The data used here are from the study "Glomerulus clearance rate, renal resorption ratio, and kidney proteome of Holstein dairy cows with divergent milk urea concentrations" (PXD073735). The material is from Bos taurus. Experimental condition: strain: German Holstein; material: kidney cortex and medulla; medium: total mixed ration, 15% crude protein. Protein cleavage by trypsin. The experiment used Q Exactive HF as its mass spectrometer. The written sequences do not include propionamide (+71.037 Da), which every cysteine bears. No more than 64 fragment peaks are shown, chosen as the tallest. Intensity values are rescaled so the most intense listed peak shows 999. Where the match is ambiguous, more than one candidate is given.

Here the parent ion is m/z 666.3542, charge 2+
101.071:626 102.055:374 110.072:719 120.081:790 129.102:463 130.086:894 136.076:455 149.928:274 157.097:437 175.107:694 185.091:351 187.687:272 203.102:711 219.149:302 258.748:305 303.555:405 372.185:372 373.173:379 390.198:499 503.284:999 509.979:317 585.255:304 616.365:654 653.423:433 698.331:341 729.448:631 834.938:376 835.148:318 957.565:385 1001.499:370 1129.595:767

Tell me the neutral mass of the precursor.
That works out to 1330.694 Da: (m/z − 1.00728) × 2.

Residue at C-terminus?
Lysine (K)

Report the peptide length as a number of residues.
Its length is 12 residues.

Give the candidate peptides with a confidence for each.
{"TTGDEVLIIQDK": 0.99}

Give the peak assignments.
101.071 (Imm-Q), 102.055 (Imm-E), 129.102 (y(1)-H2O), 130.086 (y(1)-NH3), 175.107 (a(2)), 185.091 (b(2)-H2O), 203.102 (b(2)), 372.185 (y(3)-H2O), 373.173 (y(3)-NH3), 390.198 (y(3)), 503.284 (y(4)), 585.255 (b(6)-H2O), 616.365 (y(5)), 698.331 (b(7)-H2O), 729.448 (y(6)), 957.565 (y(8)), 1129.595 (y(10))

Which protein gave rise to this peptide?
Dystonin (DST, A0AAA9SCC2), residues 5763 to 5774.

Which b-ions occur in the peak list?
b2.

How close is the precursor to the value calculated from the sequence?
Expected m/z 666.3563; deviation -3.1 ppm.